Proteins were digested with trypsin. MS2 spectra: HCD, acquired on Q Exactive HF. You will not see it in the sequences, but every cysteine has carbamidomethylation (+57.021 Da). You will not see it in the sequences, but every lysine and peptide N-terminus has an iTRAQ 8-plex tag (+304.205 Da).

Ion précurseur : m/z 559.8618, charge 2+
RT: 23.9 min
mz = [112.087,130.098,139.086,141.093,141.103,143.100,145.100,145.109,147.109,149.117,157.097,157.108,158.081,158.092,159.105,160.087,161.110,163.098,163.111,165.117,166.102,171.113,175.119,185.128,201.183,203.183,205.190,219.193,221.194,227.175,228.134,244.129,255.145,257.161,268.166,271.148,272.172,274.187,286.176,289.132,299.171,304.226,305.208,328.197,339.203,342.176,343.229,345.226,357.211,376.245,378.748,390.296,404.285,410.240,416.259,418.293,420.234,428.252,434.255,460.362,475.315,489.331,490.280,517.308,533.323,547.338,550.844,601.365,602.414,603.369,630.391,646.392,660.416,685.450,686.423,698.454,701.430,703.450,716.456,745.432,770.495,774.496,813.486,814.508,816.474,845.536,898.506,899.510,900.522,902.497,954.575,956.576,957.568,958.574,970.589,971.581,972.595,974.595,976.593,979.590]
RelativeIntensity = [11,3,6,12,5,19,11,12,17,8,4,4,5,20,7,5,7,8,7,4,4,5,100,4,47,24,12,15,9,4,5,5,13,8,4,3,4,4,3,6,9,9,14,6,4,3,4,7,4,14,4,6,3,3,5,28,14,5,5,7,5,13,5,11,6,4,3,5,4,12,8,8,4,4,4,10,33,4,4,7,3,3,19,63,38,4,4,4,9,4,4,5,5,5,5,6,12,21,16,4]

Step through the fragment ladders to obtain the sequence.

Precursor (2+) at m/z 559.8618: neutral mass 1117.709 Da.

From the C-terminus, the y series, with water plus one proton (19.018) as its origin:
y1 175.119: +156.101 = R
y2 274.187: +99.068 = V
y3 345.226: +71.039 = A
y4 416.259: +71.033 = A
y5 517.308: +101.049 = T
y6 630.391: +113.083 = L/I
y7 701.430: +71.039 = A
From the final y ion to the whole peptide (MH+): 417.29 = L/I with the terminal +304.21

b fragments, read from the N-terminus, starting with one proton (1.007):
b1 418.293: +417.286 = L/I with the terminal +304.21
b2 489.331: +71.038 = A
b3 602.414: +113.083 = L/I
b5 774.496: +172.082 = a gap that may be A + T (this step gives no order)
b6 845.536: +71.040 = A
From: last b ion; to: whole peptide (MH+ - H2O); difference: 255.17 = a gap that may be R + V (this step gives no order)

So the match is LAITAAVR, and its mass works out to 1117.713 Da. The ladders do not distinguish L from I.

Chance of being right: 0.99
What each peak is:
- imm. R-NH3, 112.087
- y1-H2O, 157.108
- y1-NH3, 158.092
- y1, 175.119
- TAA internal, 244.129
- y2-NH3, 257.161
- AIT-H2O internal, 268.166
- y2, 274.187
- AIT internal, 286.176
- y3-NH3, 328.197
- y3, 345.226
- AITA internal, 357.211
- a1, 390.296
- y4, 416.259
- b1, 418.293
- b2, 489.331
- y5, 517.308
- b3, 602.414
- y6, 630.391
- b4-H2O, 685.450
- y7, 701.430
- b5, 774.496
- b6, 845.536